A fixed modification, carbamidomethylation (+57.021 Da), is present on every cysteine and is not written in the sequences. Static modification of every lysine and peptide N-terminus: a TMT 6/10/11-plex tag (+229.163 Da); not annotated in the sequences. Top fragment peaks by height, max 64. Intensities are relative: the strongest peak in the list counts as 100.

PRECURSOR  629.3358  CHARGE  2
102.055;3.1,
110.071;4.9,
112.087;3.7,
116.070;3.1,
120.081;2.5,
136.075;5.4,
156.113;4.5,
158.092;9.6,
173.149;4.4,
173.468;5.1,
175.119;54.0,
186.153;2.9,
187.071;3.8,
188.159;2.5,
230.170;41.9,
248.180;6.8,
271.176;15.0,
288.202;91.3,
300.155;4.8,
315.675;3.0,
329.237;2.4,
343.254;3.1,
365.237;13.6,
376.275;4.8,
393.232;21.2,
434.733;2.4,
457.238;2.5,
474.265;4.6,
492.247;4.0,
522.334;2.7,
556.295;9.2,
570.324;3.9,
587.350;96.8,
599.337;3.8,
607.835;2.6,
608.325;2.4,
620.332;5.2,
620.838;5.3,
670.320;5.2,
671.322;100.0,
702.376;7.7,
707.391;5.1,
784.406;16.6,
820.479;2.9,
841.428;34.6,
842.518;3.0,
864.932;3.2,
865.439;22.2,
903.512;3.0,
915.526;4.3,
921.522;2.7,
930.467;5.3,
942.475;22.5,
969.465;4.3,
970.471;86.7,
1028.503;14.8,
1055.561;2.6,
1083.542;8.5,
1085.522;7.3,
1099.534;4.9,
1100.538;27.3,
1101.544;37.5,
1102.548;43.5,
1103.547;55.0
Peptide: YYDLGEIR (prob. 99%)
Mods: only the fixed ones
Molecular formula: C55[13C]4H89N12[15N]O17
Calculated mass: 1256.6604 Da
Precursor error: -2.7 ppm
Share of listed intensity explained: 69%
Protein: Ca3427-like PBP 2 domain-containing protein (CTHT_0050400, G0SD13)
Position in protein: 179-186
Precursor neutral mass: 1256.657 Da
Order not fixed by the main ion series: none
Peaks accounted for: immonium E (102.055) | immonium R-NH3 (112.087) | immonium Y (136.075) | y_1-NH3 (158.092) | y_1 (175.119) | internal GE (187.071) | cleaved tag (230.170) | y_2-NH3 (271.176) | y_2 (288.202) | internal LGE (300.155) | a_1 (365.237) | b_1 (393.232) | y_4-NH3 (457.238) | y_4 (474.265) | b_2 (556.295) | y_5-NH3 (570.324) | y_5 (587.350) | precursor-H2O^2 (620.332) | precursor-H2O^2+i (620.838) | b_3 (671.322) | y_6 (702.376) | b_4 (784.406) | b_5 (841.428) | y_7 (865.439) | a_6 (942.475) | b_6 (970.471)

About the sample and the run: Material from Thermochaetoides thermophila was analysed. The sample: strain: CGMCC 3.17990; material: mycelium; medium: CCM medium; time: 3 days growth; temperature: 30, 50 and 55 °C mixed in one TMT set; fraction: 14. The peptides result from digestion with trypsin. Instrument: Q Exactive Plus; fragmentation: HCD.